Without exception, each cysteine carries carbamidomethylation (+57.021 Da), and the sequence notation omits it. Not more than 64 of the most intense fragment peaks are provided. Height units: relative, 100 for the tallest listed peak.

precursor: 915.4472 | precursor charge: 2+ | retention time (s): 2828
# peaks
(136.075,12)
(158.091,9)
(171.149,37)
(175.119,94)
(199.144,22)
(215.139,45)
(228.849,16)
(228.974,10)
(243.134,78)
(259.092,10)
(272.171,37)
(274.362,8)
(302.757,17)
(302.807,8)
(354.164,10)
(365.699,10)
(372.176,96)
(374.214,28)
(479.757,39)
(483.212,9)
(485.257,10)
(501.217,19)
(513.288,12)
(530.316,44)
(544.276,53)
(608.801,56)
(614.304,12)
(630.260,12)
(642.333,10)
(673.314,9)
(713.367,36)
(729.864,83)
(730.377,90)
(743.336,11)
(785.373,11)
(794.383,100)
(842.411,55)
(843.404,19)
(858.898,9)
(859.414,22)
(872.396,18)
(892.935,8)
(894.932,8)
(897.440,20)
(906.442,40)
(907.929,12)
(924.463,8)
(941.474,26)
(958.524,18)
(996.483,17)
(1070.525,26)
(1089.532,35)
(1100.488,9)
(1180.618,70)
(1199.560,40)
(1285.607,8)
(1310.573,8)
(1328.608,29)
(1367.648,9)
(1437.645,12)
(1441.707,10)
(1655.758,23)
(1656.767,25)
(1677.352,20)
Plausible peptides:
* IEELEEEVEAERQAR, probability 0.99
Modifications: none
Elemental formula: C75H124N22O31
Monoisotopic mass: 1828.8803 Da
Error: -0.2 ppm
Backbone bonds with an ion: 11 of 14
Observed mass: 1828.880 Da
Order not shown by the fragments: V8-E9, A10-E11, Q13-A14
Fragment assignments: y13++ 794.383, b3 372.176, y1 175.119, y12++ 729.864, b2 243.134, y10++ 608.801, y7-NH3 842.411, y9++ 544.276, a2 215.139, y4 530.316, y10-NH3 1199.560, precursor-H2O++ 906.442, y8++ 479.757, y6-NH3 713.367, y11-NH3 1328.608, y3 374.214, y8-NH3 941.474, y9-NH3 1070.525, b14 iso1 1656.767, b14 1655.758, int EELE 501.217, b7 872.396, y8 958.524, b5 614.304, y4-NH3 513.288, b6 743.336, y13-H2O++ 785.373, b4 485.257, b3-H2O 354.164, y5-NH3 642.333, int EE 259.092, y12-NH3 1441.707, b9 1100.488, y1-NH3 158.091, y11++ 673.314, y14++ 858.898

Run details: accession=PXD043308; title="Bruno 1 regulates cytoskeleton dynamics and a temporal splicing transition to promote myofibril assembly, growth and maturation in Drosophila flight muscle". Species of origin: Drosophila melanogaster. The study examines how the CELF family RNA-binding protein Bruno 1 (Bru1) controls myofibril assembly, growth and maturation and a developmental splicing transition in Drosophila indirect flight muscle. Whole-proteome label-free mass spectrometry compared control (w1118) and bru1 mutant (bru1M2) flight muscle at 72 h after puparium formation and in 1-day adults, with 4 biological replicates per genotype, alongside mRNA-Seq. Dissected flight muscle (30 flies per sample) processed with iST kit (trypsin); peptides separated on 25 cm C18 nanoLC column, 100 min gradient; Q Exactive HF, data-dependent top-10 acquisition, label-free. Recorded for this sample: material: flight muscle. The proteins had been digested by trypsin. Setup: Q Exactive HF, HCD.